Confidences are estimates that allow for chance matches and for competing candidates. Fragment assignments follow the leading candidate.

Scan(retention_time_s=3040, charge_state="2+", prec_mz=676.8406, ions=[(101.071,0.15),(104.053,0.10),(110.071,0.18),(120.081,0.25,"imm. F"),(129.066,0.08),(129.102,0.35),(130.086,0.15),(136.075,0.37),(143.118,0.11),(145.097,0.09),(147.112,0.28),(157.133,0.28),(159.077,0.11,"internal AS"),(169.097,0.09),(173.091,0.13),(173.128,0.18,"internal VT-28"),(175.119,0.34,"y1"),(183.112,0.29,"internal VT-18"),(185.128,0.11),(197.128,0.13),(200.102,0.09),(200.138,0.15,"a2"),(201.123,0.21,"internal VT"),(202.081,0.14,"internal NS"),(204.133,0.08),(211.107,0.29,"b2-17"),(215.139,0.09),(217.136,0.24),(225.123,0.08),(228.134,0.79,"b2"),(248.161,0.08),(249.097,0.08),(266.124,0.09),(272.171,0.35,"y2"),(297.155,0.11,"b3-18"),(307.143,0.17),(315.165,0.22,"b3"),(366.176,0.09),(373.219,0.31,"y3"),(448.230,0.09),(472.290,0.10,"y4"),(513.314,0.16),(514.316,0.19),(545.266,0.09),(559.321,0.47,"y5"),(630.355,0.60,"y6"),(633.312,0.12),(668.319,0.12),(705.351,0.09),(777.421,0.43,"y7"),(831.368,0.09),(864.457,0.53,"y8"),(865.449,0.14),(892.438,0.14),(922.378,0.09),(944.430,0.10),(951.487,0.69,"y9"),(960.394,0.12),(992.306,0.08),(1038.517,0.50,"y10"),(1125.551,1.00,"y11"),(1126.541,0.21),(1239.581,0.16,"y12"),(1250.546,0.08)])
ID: LNSSSSFASVTPR
Match probability: 90%
Runners-up: none
Modifications: none; Monoisotopic mass: 1351.6732 Da; Bond coverage: 12 of 12; Protein: ZZ-type domain-containing protein (AXG93_1962s1510, A0A176WEE7); Position in protein: 672-684

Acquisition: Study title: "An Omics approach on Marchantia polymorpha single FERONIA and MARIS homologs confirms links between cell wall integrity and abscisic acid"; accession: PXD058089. The sample was taken from Marchantia polymorpha. The sample: run type: fraction series; material: thallus with rhizoids; pooled conditions: Tak-1, Tak-2, Mpfer-1, Mpmri-1; extract: strong cation exchange fractionation; fraction: SCX fraction 5. Digestion: trypsin. The measurements used Q Exactive Plus as the mass spectrometer and HCD for fragmentation.